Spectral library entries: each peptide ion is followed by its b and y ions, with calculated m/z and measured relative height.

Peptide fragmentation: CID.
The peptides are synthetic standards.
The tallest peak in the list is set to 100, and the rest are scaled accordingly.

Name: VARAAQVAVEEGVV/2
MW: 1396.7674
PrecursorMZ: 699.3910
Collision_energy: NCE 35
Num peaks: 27
217.155 1 y2
274.176 1 y3
327.214 2 b3
384.230 1 b8^2
398.251 1 b4
403.219 2 y4
469.288 5 b5
498.285 2 b10^2
532.261 8 y5
562.807 6 b11^2
591.317 58 b12^2
597.347 5 b6
614.338 2 y12^2
631.330 9 y6
640.852 100 b13^2
649.857 5 y13^2
767.452 7 b8
801.435 2 y8
866.521 24 b9
929.494 1 y9
995.563 6 b10
1000.531 1 y10
1071.568 1 y11
1124.606 6 b11
1181.627 5 b12
1227.669 1 y12
1280.696 1 b13

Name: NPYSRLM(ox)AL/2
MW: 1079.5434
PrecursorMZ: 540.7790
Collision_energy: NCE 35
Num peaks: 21
203.139 16 y2
212.103 7 b2
309.653 1 b5^2
310.183 1 y5^2
350.174 10 y3
366.195 1 b6^2
375.166 13 b3
435.231 37 y7^2
439.713 32 b7^2
462.198 7 b4
463.258 10 y4
475.232 76 b8^2
483.758 100 y8^2
618.299 9 b5
619.360 11 y5
706.392 31 y6
731.383 9 b6
869.455 19 y7
878.419 18 b7
949.456 3 b8
966.508 2 y8

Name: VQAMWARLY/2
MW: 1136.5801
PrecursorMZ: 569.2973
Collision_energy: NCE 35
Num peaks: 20
182.081 5 y1
228.134 32 b2
295.165 12 y2
299.171 30 b3
420.215 1 y6^2
422.218 9 b7^2
430.212 14 b4
451.266 20 y3
455.734 1 y7^2
478.760 27 b8^2
519.763 10 y8^2
522.303 35 y4
616.291 13 b5
687.328 8 b6
708.383 50 y5
839.423 31 y6
843.429 20 b7
910.460 100 y7
956.513 12 b8
1038.519 1 y8

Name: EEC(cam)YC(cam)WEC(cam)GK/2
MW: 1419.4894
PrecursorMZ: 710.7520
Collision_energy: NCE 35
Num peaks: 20
204.134 3 y2
259.092 3 b2
340.147 1 y5^2
364.165 43 y3
419.123 5 b3
420.162 1 y6^2
493.208 64 y4
501.694 4 y7^2
581.709 79 y8^2
646.231 12 y9^2
679.287 92 y5
742.217 5 b5
839.317 100 y6
928.296 6 b6
1002.381 55 y7
1057.339 10 b7
1162.411 16 y8
1217.370 5 b8
1274.391 1 b9
1291.454 1 y9

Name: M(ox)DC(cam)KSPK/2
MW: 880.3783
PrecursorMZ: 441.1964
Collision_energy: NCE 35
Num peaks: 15
147.113 14 y1
230.150 2 y4^2
244.166 25 y2
263.070 19 b2
276.101 4 b4^2
310.165 14 y5^2
331.198 32 y3
368.144 11 b6^2
423.100 100 b3
459.293 11 y4
551.195 8 b4
619.323 34 y5
638.227 21 b5
734.350 12 y6
735.280 13 b6

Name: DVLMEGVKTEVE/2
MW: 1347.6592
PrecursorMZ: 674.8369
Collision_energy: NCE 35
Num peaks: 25
215.103 1 b2
247.129 26 y2
328.187 1 b3
376.171 5 y3
381.206 3 y7^2
459.227 26 b4
487.255 7 b9^2
511.247 3 y9^2
551.776 34 b10^2
588.270 6 b5
601.310 100 b11^2
605.314 4 y5
617.323 11 y11^2
645.291 10 b6
704.383 4 y6
744.360 3 b7
761.404 2 y7
872.455 3 b8
890.447 3 y8
973.502 6 b9
1021.487 1 y9
1102.545 70 b10
1134.571 1 y10
1201.613 50 b11
1233.640 1 y11

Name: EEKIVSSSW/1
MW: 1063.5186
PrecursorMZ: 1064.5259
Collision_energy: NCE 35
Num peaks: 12
379.161 3 y3
387.187 7 b3
466.193 6 y4
500.271 47 b4
565.262 12 y5
599.340 100 b5
678.346 17 y6
686.372 31 b6
773.404 46 b7
806.441 75 y7
860.436 82 b8
935.483 30 y8

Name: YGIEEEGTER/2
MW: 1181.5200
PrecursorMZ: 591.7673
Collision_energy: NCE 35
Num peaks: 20
175.119 4 y1
221.092 11 b2
296.140 1 y5^2
304.162 4 y2
334.176 14 b3
405.209 7 y3
425.183 2 y7^2
462.231 47 y4
463.219 29 b4
481.725 25 y8^2
510.236 2 y9^2
592.261 1 b5
720.316 66 y6
721.304 27 b6
778.325 3 b7
849.358 100 y7
879.373 3 b8
962.443 13 y8
1008.416 4 b9
1019.464 15 y9

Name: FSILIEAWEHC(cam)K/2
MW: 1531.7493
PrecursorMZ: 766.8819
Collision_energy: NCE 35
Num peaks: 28
235.108 1 b2
307.143 12 y2
348.192 9 b3
415.684 3 y6^2
444.202 17 y3
461.276 18 b4
480.206 1 y7^2
536.748 4 y8^2
573.245 23 y4
574.360 10 b5
593.290 24 y9^2
613.814 2 b10^2
649.832 27 y10^2
693.348 11 y11^2
693.829 11 b11^2
703.403 10 b6
759.324 30 y5
774.440 1 b7
830.361 52 y6
959.404 100 y7
960.519 36 b8
1072.488 62 y8
1089.562 5 b9
1185.572 23 y9
1226.620 18 b10
1298.656 2 y10
1385.688 1 y11
1386.651 7 b11

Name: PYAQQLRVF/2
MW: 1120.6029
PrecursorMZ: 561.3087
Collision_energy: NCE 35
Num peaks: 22
166.086 2 y1
261.123 35 b2
265.155 8 y2
267.674 1 y4^2
331.703 1 y5^2
332.160 18 b3
395.732 2 y6^2
421.256 45 y3
429.235 90 b7^2
431.251 2 y7^2
460.219 14 b4
478.769 57 b8^2
512.782 5 y8^2
534.340 38 y4
588.278 9 b5
662.398 33 y5
701.362 12 b6
790.457 35 y6
857.463 17 b7
861.494 100 y7
956.531 4 b8
1024.557 17 y8